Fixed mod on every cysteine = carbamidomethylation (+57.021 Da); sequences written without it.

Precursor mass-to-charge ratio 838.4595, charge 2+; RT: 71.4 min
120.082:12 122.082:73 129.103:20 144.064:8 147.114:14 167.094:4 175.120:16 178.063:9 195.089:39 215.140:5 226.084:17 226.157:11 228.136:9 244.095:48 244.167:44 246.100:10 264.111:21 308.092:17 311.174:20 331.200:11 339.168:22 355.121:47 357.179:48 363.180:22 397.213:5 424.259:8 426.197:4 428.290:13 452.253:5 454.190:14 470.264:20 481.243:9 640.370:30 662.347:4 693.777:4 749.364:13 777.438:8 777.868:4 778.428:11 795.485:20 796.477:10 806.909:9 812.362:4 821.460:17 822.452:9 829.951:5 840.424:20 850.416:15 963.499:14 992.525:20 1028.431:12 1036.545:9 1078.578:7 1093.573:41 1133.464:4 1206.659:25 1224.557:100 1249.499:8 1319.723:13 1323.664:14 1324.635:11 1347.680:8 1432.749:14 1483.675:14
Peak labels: 147.114 (y1+); 244.167 (y2+); 428.290 (y4+); 640.370 (y6+); 777.438 (y7+); 992.525 (y9+); 1093.573 (y10+); 1206.659 (y11+); 244.095 (b2+); 357.179 (b3+); 470.264 (b4+); 1036.545 (b9+); 1432.749 (b13+); 129.103 (y1-H2O+); 226.157 (y2-H2O+); 226.084 (b2-H2O+); 339.168 (b3-H2O+); 452.253 (b4-H2O+); 829.951 (precursor-NH3++); 363.180 (internal QHP); 397.213 (internal PDAL)
Putative peptide: ENIILTSQHPDALPK, confident
Modified residues: none
Cleavages seen: 10 of 14
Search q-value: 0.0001
Species: Ixodes scapularis
Probable second peptide in the scan: GHCVPVSECGCLFR, 2+, precursor 839.38. Ions: 175.120 (y1+); 195.089 (b2+); 355.121 (b3+); 454.190 (b4+); 812.362 (y6+); 1028.431 (y8+); 1224.557 (y10+)

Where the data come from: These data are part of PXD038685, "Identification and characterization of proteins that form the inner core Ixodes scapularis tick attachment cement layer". Species listed for the study: Ixodes scapularis and Oryctolagus cuniculus. Recorded for this sample: extract: urea protein extract, trypsin digest. Protease for the digest: trypsin. Measurements were performed with Q Exactive HF as the instrument.